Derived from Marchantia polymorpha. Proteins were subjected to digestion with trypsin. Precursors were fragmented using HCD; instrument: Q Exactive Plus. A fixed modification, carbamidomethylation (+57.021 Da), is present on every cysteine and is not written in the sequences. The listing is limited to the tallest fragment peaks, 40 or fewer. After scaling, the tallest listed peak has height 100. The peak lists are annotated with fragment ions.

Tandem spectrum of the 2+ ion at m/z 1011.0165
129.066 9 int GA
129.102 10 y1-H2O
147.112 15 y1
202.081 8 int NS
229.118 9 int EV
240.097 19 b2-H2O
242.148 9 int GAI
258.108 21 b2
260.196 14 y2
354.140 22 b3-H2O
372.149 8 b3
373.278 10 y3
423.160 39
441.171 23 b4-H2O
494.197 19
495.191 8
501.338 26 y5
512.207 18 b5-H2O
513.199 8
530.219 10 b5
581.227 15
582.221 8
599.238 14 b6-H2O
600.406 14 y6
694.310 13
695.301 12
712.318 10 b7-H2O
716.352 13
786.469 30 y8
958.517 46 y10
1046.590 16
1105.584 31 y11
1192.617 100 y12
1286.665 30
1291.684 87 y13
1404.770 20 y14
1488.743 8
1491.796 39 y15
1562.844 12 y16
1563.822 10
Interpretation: EQNSASIVSFGDGEVGAILK (0.99)
Theoretical neutral mass: 2020.0113 Da; Explained intensity: 76%; Neutral mass: 2020.018 Da; Order taken from the database: E1-Q2, G11-D12, G13-E14, G16-A17